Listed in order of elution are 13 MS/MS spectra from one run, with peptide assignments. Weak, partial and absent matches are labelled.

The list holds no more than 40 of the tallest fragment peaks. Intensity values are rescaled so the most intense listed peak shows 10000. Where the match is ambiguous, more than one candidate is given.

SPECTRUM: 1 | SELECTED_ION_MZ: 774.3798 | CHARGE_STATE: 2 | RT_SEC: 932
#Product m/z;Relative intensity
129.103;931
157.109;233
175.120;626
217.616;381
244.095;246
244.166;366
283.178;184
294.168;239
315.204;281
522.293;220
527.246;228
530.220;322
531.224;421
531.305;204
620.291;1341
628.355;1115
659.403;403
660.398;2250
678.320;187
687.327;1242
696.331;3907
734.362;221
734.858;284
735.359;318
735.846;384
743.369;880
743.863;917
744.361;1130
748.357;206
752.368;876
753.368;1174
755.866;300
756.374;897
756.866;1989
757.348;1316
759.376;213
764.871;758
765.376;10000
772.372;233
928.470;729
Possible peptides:
* RHPGGDRTGNHTSR: 90%
Identified fragments: 765.376 parent-H2O++; 696.331 y13++; 620.291 b6; 687.327 b13++; 928.470 y8; 175.120 y1; 294.168 b2; 157.109 y1-H2O; 772.372 y7; 678.320 b13-H2O++

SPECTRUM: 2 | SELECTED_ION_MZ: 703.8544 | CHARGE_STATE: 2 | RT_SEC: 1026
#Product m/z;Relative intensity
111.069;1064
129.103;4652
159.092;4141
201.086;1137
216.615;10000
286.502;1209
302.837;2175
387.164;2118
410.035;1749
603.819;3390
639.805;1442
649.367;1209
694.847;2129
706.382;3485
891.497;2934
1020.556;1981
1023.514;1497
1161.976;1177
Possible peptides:
* AEWEGKGTASRSK: 90%
Identified fragments: 129.103 y1-H2O; 159.092 W immonium; 706.382 y7; 603.819 y11++; 891.497 y9; 694.847 parent-H2O++; 387.164 b3; 1020.556 y10; 649.367 y6; 201.086 b2

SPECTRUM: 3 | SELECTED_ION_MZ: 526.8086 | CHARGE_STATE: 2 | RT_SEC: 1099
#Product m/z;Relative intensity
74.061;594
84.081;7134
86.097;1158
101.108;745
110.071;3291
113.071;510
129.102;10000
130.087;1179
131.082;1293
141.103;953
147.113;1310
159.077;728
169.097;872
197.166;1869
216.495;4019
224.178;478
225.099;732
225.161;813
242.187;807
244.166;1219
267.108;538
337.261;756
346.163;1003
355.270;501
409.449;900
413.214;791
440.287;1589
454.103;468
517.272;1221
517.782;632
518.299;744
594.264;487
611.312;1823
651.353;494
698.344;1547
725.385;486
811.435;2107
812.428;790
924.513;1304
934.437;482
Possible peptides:
* KLLSPTHEK: 99%
Identified fragments: 129.102 y1-H2O; 84.081 K-NH3 immonium; 110.071 H immonium; 811.435 y7; 611.312 y5; 698.344 y6; 147.113 y1; 924.513 y8; 130.087 y1-NH3; 86.097 L/I immonium; 225.161 b2-NH3; 242.187 b2; 413.214 y3; 337.261 b3-H2O; 101.108 a1; 518.299 parent-NH3++; 74.061 T immonium; 355.270 b3; 224.178 b2-H2O

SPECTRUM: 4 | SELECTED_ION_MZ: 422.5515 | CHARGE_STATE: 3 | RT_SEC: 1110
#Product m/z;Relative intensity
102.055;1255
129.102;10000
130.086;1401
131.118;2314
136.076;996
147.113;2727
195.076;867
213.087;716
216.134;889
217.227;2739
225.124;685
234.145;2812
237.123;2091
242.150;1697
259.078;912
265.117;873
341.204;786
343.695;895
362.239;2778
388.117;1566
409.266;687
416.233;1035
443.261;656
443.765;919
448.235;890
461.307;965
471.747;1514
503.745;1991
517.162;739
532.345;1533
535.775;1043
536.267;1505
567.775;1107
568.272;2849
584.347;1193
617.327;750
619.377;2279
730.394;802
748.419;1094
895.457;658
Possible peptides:
* LQEM(ox)ESAVKSK: 99%
Identified fragments: 129.102 y1-H2O; 568.272 y10-NH3++; 234.145 y2; 362.239 y3; 147.113 y1; 619.377 y6; 503.745 y9-H2O++; 242.150 b2; 532.345 y5; 130.086 y1-NH3; 102.055 E immonium; 567.775 y10-H2O++; 748.419 y7; 416.233 y8-CH4SO++; 461.307 y4; 448.235 y8++; 216.134 y2-H2O; 225.124 b2-NH3; 895.457 y8

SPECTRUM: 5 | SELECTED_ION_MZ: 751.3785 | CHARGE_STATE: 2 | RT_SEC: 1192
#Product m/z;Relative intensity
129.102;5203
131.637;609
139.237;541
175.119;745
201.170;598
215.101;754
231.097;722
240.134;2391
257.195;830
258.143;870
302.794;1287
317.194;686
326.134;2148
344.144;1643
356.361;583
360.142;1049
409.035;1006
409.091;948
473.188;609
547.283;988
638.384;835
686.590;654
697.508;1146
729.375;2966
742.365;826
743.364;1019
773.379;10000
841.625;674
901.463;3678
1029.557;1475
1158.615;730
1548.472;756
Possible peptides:
* (ac)-ATEEKKPETEAAR: 99%
Identified fragments: 773.379 y7; 901.463 y8; 729.375 b6; 240.134 EK-H2O internal; 326.134 b3-H2O; 344.144 b3; 1029.557 y9; 360.142 TEE internal; 547.283 y5; 258.143 EK internal; 257.195 KK internal; 742.365 parent-H2O++; 215.101 b2; 175.119 y1; 1158.615 y10; 231.097 TE internal; 317.194 y3; 473.188 b4

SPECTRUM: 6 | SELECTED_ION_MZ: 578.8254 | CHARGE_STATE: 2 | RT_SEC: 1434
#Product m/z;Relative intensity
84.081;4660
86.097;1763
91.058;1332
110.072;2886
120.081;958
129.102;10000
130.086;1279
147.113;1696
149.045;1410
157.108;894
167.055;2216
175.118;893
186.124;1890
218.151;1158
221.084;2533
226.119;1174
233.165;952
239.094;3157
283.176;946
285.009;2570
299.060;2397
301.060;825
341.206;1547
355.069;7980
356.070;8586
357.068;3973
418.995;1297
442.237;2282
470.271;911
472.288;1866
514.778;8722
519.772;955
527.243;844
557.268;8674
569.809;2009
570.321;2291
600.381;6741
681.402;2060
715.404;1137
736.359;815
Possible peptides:
* RLGDDPLSRK: 90%
Identified fragments: 129.102 y1-H2O; 557.268 b5; 600.381 y5; 84.081 K-NH3 immonium; 570.321 parent-NH3++; 442.237 b4; 569.809 parent-H2O++; 86.097 L/I immonium; 147.113 y1; 130.086 y1-NH3; 715.404 y6

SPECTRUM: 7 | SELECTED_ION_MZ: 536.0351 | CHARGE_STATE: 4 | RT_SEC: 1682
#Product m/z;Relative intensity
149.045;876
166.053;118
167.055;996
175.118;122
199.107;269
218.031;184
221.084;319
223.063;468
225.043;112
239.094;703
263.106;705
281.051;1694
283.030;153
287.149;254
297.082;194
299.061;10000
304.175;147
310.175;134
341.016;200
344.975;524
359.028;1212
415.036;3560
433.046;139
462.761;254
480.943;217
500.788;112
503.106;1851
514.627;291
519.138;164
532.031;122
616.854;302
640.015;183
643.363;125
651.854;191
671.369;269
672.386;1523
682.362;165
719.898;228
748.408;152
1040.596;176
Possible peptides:
* SHRHQGPGGNLPPRTFINR: 90%
Identified fragments: 671.369 y12++; 719.898 y13++; 748.408 y14++; 175.118 y1; 500.788 y8++

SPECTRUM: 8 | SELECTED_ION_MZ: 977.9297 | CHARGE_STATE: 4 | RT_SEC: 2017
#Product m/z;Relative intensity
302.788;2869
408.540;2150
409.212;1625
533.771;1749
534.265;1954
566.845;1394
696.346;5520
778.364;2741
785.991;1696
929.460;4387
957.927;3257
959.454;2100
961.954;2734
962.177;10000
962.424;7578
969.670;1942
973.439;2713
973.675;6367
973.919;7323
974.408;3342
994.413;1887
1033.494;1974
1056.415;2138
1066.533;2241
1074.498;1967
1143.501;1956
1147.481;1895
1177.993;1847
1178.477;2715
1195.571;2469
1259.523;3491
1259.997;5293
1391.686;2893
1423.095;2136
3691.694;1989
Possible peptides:
* SAEETGDARPETAM(ox)DHEHMTAAYPVEHSQLETHSK: 50%
* SAEETGDARPETAMDHEHM(ox)TAAYPVEHSQLETHSK: 10%
* other: 40%
The doubt is over which residue is modified.
Identified fragments for the leading candidate: 973.919 parent-NH3++++ iso1; 973.675 parent-NH3++++; 696.346 y12++; 929.460 y8; 1259.523 b23++; 1391.686 y12; 973.439 parent-H2O++++; 1195.571 y10; 1066.533 y9; 1056.415 b19++; 1033.494 y18++; 1143.501 b11; 1177.993 b22++; 533.771 y9++

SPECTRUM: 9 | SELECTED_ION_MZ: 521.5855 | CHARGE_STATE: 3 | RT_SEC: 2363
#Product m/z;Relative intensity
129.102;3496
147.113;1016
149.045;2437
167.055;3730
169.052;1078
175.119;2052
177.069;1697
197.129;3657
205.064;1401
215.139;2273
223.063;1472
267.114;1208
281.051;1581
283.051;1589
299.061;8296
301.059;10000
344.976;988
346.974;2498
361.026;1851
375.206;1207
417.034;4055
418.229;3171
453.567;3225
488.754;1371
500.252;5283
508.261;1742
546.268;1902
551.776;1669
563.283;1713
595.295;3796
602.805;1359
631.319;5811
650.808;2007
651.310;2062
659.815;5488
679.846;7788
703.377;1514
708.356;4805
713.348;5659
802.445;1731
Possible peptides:
* M(ox)GPGIDRISGAGMER: 99%
Identified fragments: 679.846 y13++; 631.319 y12++; 500.252 parent-CH4SO+++; 708.356 y14++; 453.567 y13+++; 175.119 y1; 546.268 y10++; 177.069 a2; 205.064 b2; 488.754 y9++; 602.805 y11++

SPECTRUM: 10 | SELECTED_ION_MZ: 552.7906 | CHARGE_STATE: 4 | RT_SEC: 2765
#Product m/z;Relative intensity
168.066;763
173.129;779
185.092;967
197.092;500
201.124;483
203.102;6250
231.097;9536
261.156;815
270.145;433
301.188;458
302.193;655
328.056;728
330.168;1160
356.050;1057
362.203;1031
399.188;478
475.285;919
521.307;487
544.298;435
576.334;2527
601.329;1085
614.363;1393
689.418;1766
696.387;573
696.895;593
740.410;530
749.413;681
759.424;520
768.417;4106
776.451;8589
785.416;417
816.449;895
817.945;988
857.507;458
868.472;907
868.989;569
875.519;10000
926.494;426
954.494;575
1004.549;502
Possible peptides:
* VNSGDTVGSSLLRHPSPELSR: 90%
Identified fragments: 768.417 y14++; 601.329 y5; 817.945 y15++; 868.472 y16++; 696.895 y12++ iso1; 954.494 y18++; 696.387 y12++; 197.092 b2-NH3; 785.416 y7
Further peaks fit a co-eluting peptide: TEVSLTLTNK/2 at m/z 553.31, with 231.097 b2; 261.156 y2; 362.203 y3; 475.285 y4; 576.334 y5; 689.418 y6; 776.451 y7; 875.519 y8

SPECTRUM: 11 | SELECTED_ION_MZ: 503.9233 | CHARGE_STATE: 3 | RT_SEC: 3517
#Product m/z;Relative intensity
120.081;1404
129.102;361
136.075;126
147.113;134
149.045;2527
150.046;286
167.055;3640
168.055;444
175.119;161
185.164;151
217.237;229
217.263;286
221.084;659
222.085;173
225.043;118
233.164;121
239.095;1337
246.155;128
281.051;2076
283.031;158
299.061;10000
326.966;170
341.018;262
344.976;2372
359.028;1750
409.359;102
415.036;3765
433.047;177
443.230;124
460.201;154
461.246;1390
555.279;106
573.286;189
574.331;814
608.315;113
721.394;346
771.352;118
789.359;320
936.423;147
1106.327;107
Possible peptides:
* KEDSISEFLSQAR: 90%
Identified fragments: 120.081 F immonium; 461.246 y4; 574.331 y5; 721.394 y6; 789.359 b7; 573.286 b5; 175.119 y1; 460.201 b4; 936.423 b8; 246.155 y2; 443.230 y4-H2O; 771.352 b7-H2O; 555.279 b5-H2O

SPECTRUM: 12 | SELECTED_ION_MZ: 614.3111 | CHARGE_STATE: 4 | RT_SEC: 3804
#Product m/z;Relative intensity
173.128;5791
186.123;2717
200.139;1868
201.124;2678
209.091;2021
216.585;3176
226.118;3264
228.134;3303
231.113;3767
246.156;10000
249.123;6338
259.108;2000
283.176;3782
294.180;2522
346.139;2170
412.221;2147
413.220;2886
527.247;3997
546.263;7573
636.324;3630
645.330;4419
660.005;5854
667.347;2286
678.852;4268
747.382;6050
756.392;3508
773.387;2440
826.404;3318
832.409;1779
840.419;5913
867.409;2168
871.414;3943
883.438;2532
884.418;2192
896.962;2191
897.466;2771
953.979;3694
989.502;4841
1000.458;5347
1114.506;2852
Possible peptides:
* EFSLAGGIWHGRAEGLQVGQDAR: 90%
Identified fragments: 246.156 y2; 546.263 y5; 249.123 a2; 747.382 y14++; 840.419 y15++; 660.005 y19+++; 173.128 SL-CO internal; 989.502 y19++; 645.330 y6; 678.852 y13++; 953.979 y18++; 636.324 y18+++; 228.134 QV internal; 897.466 y16++ iso1; 201.124 SL internal; 773.387 y7; 896.962 y16++; 346.139 b3-H2O; 259.108 b2-H2O; 200.139 QV-CO internal

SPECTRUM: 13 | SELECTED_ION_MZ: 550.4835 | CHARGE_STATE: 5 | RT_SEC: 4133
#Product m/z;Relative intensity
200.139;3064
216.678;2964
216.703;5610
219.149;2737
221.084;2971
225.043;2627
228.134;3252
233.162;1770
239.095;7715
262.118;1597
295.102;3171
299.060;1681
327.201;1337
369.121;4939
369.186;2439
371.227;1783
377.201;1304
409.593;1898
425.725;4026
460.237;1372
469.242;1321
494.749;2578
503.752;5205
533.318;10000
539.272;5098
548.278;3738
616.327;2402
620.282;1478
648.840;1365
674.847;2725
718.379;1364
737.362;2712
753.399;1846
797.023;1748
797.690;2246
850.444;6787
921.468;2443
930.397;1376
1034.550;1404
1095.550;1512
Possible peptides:
* NRHSLEISSALNMFNIAPHGPDISK: 90%
Identified fragments: 850.444 b7; 503.752 b9-H2O++; 539.272 b10-H2O++; 425.725 b7++; 548.278 b10++; 737.362 b6; 921.468 y9; 369.186 b6++; 616.327 y6; 753.399 y7; 1095.550 b10; 1034.550 y10; 460.237 b8-H2O++; 469.242 b8++; 377.201 y7++

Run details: The sample was taken from Mus musculus. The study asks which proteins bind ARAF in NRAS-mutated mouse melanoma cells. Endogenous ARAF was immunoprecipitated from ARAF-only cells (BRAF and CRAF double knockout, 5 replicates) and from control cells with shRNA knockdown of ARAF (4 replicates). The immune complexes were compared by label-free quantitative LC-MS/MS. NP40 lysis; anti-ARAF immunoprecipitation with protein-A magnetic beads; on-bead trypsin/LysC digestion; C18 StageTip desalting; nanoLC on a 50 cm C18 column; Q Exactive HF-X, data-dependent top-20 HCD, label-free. The sample: strain: NRAS-mutated mouse melanoma cells; material: cultured melanoma cells; medium: HAM F-12 with 10% fetal bovine serum; extract: anti-ARAF immunoprecipitation, on-bead tryptic digest. Digestion protease: trypsin. The instrument in this experiment was Q Exactive HF-X; ions were fragmented by HCD.